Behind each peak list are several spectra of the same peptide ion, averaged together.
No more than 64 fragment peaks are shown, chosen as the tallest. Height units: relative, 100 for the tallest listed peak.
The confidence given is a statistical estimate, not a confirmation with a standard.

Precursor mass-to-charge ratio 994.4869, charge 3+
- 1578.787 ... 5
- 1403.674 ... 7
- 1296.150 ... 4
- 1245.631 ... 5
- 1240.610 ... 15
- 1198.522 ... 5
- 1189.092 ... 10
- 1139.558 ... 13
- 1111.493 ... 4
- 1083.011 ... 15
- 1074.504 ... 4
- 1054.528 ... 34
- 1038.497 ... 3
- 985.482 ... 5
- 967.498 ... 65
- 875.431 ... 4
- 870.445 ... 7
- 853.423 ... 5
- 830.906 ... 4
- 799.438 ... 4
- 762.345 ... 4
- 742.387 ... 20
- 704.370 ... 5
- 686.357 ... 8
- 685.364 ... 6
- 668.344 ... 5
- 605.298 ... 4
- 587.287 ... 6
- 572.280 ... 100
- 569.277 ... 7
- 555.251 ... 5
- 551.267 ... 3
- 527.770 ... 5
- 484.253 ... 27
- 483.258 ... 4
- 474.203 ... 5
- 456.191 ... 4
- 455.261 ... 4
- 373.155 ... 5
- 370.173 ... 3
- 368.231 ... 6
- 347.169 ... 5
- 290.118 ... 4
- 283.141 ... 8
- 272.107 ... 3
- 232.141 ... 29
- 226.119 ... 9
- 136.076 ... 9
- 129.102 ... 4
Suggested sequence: GMTTTLVLGNAFDKEYWSPQGIPQDGR, 99%
Calculated mass: 2980.4389 Da
Backbone bonds with an ion: 17 of 26
Residues the ladder does not order: G1-T3, G9-D13, K14-E15, P23-Q24, G26-R27
Assigned peaks:
m/z 136.08: imm(Y)
m/z 226.12: int. PQ
m/z 232.14: y2
m/z 272.11: b3-H2O
m/z 283.14: int. PQG
m/z 290.12: b3
m/z 347.17: y3
m/z 370.17: int. SPQG
m/z 373.16: b4-H2O
m/z 474.20: b5-H2O
m/z 484.25: y9++
m/z 527.77: y10++
m/z 555.25: y5-NH3
m/z 572.28: y5
m/z 587.29: b6-H2O
m/z 605.30: b6
m/z 668.34: y6-NH3
m/z 685.36: y6
m/z 686.36: b7-H2O
m/z 704.37: b7
m/z 742.39: y7
m/z 799.44: b8-H2O
m/z 830.91: y14++
m/z 853.42: y8-NH3
m/z 870.45: y8
m/z 967.50: y9
m/z 1054.53: y10
m/z 1074.50: y19-NH3++
m/z 1083.01: y19++
m/z 1139.56: y20++
m/z 1189.09: y21++
m/z 1240.61: y11
m/z 1245.63: y22++
m/z 1296.15: y23++
m/z 1403.67: y12
m/z 1578.79: b15

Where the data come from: The biological material was derived from Escherichia coli. The peptide ions were fragmented by HCD.